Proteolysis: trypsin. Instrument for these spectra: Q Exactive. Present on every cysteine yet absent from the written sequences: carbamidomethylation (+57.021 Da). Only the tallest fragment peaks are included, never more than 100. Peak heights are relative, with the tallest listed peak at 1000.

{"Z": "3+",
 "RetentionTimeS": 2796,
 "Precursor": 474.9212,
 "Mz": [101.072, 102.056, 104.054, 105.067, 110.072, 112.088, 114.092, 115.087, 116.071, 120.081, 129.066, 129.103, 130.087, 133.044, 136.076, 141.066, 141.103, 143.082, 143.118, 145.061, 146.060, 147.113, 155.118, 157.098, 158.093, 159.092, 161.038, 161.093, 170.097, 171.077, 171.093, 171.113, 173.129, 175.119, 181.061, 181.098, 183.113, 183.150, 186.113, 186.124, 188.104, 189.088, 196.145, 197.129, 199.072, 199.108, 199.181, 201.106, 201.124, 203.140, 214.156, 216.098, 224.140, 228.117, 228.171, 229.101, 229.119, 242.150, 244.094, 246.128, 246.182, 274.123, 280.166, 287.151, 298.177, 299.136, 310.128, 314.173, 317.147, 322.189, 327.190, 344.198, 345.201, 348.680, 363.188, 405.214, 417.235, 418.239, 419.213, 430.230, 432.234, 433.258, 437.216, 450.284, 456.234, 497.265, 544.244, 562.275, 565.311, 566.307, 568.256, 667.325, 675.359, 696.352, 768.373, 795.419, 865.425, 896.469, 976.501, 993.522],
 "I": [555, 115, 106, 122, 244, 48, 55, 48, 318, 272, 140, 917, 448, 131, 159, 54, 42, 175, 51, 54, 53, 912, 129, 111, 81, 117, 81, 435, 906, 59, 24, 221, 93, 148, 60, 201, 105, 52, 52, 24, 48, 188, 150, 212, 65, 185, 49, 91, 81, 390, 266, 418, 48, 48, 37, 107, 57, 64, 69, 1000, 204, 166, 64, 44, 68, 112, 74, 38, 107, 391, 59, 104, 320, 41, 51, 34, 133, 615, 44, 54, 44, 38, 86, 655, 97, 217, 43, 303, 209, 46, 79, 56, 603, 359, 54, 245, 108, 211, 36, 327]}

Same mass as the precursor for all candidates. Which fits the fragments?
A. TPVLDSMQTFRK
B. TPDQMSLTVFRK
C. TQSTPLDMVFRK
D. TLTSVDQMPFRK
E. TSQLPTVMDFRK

Option E. Totals of matched b and y ions: 4 for A, 3 for B, 4 for C, 2 for D and 12 for E.

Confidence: 0.99
Assigned peaks:
| m/z | ion |
|---|---|
| 147.113 | y1+ |
| 450.284 | y3+ |
| 565.311 | y4+ |
| 696.352 | y5+ |
| 348.680 | y5++ |
| 795.419 | y6+ |
| 896.469 | y7+ |
| 993.522 | y8+ |
| 497.265 | y8++ |
| 189.088 | b2+ |
| 317.147 | b3+ |
| 430.230 | b4+ |
| 129.103 | y1-H2O+ |
| 130.087 | y1-NH3+ |
| 433.258 | y3-NH3+ |
| 976.501 | y8-NH3+ |
| 171.077 | b2-H2O+ |
| 299.136 | b3-H2O+ |
| 161.093 | a2+ |
| 280.166 | int PTV-H2O |
| 298.177 | int PTV |
| 544.244 | int PTVMD |
| 101.072 | Q immonium |
| 104.054 | M immonium |
| 112.088 | R-NH3 immonium |
| 120.081 | F immonium |